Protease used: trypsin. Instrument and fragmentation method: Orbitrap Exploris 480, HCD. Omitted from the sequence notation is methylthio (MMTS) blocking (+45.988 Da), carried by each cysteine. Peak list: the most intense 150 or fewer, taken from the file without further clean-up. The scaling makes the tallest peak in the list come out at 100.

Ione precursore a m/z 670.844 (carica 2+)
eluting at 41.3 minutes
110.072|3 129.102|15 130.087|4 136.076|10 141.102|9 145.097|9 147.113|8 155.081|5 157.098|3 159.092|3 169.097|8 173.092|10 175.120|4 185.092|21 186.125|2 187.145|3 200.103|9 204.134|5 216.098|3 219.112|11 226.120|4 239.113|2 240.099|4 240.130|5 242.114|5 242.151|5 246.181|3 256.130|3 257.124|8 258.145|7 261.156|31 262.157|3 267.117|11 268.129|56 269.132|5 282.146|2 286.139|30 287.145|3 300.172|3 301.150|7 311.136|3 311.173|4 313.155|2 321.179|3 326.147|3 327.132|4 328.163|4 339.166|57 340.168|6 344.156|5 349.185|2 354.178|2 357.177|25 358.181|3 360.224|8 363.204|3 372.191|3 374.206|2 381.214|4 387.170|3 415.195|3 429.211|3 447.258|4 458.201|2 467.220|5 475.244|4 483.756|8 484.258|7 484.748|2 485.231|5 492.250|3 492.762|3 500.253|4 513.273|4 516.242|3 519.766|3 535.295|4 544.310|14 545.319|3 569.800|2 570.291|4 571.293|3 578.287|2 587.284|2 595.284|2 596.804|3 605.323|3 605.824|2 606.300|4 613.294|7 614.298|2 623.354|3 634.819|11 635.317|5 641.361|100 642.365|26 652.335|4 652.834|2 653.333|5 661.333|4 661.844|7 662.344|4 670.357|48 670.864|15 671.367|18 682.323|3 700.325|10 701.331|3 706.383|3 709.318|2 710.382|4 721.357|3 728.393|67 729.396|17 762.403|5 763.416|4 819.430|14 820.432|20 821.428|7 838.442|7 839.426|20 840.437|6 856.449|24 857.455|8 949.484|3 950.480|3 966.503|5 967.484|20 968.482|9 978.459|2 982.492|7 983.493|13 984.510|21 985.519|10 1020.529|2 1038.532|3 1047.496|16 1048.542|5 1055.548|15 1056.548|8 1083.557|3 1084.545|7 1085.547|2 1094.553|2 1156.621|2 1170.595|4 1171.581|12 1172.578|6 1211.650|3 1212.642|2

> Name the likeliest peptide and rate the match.
[Acetyl]-AATAQQSPPSVGGK, 0.99

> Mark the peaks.
129.102 = y1-H2O, 130.087 = y1-NH3, 145.097 = internal-AT-CO, 147.113 = y1, 155.081 = internal-AT-H2O, 157.098 = a2, 173.092 = internal-AT, 185.092 = b2, 186.125 = y2-H2O, 200.103 = internal-AQ, 204.134 = y2, 216.098 = internal-QS, 257.124 = internal-QQ, 258.145 = a3, 261.156 = y3, 262.157 = y3 iso1, 268.129 = b3-H2O, 269.132 = b3-H2O iso1, 282.146 = internal-SPP, 286.139 = b3, 287.145 = b3 iso1, 301.150 = internal-TAQ, 326.147 = internal-QQS-H2O, 328.163 = internal-AQQ, 339.166 = b4-H2O, 340.168 = b4-H2O iso1, 344.156 = internal-QQS, 357.177 = b4, 358.181 = b4 iso1, 360.224 = y4, 372.191 = internal-ATAQ, 381.214 = internal-PPSV, 415.195 = internal-AQQS, 429.211 = internal-TAQQ, 447.258 = y5, 467.220 = b5-H2O, 483.756 = y10-H2O++, 484.258 = y10-H2O++ iso1, 485.231 = b5, 492.762 = y10++, 519.766 = y11-NH3++, 544.310 = y6, 545.319 = y6 iso1, 569.800 = y12-H2O++, 570.291 = y12-NH3++, 595.284 = b6-H2O, 613.294 = b6, 614.298 = b6 iso1, 623.354 = y7-H2O, 641.361 = y7, 642.365 = y7 iso1, 661.844 = precursor-H2O++, 662.344 = precursor-H2O++ iso1, 700.325 = b7, 701.331 = b7 iso1, 710.382 = y8-H2O, 728.393 = y8, 729.396 = y8 iso1, 838.442 = y9-H2O, 839.426 = y9-NH3, 856.449 = y9, 857.455 = y9 iso1, 966.503 = y10-H2O, 967.484 = y10-NH3, 968.482 = y10-NH3 iso1, 984.510 = y10, 985.519 = y10 iso1, 1055.548 = y11, 1056.548 = y11 iso1
Probable second peptide in the scan: APSTYGGGLSVSSR (2+, m/z 669.83): 169.097 = b2, 175.120 = y1, 256.130 = b3, 349.185 = y3, 819.430 = y9, 982.492 = y10